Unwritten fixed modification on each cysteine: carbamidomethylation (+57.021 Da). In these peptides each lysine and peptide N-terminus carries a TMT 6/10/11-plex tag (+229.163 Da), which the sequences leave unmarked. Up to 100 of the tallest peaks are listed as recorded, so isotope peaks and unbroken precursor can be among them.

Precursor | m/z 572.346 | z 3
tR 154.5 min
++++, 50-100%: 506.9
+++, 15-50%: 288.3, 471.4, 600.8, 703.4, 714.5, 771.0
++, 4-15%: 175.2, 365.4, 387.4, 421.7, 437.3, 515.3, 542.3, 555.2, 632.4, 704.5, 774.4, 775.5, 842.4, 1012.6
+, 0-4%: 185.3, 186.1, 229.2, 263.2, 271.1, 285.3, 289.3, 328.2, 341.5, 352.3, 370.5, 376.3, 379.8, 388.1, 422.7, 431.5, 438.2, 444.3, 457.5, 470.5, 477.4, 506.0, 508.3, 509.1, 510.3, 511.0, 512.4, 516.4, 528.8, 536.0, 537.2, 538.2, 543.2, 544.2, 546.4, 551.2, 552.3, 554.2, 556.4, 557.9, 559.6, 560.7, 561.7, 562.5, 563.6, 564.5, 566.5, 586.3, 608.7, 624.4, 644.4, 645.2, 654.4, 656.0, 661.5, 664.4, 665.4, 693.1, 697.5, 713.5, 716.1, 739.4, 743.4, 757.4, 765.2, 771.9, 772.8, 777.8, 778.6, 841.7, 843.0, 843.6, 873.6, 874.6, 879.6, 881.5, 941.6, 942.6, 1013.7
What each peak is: 175.2 -> y1 | 288.3 -> y2 | 352.3 -> y6(2+) | 365.4 -> b5(2+) | 387.4 -> y3 | 421.7 -> b6(2+) | 437.3 -> y8(2+) | 471.4 -> b7(2+) | 506.9 -> b8(2+) | 515.3 -> y4 | 516.4 -> y4 iso1 | 542.3 -> y10(2+) | 600.8 -> b10(2+) | 632.4 -> b4 | 703.4 -> y6 | 704.5 -> y6 iso1 | 714.5 -> b12(2+) | 757.4 -> y7-NH3 | 771.0 -> b13(2+) | 774.4 -> y7 | 775.5 -> y7 iso1 | 842.4 -> b6 | 873.6 -> y8 | 874.6 -> y8 iso1 | 941.6 -> b7 | 942.6 -> b7 iso1 | 1012.6 -> b8 | 1013.7 -> b8 iso1
Potential peptides:
1. LFAAPLVAMGQVIR | very strong, 99%
PTMs: only the fixed ones
Chemical formula: C77[13C]4H136N19[15N]O18S
Monoisotopic mass: 1714.0167 Da
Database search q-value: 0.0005
From protein: Solute carrier family 50 (Sugar transporter) (PAPYR_9758, A0ABQ8UBM5)
Position in protein: 155-168
Neutral mass: 1714.016 Da

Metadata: The analysed material came from Paratrimastix pyriformis. Experimental condition: material: cells; tmt channels: differential centrifugation subcellular fractions (LOPIT). The digesting enzyme was trypsin. Peptides were fragmented with CID and the spectra were recorded on Orbitrap Fusion. Fragment masses are of low resolution, good to about 0.5 m/z.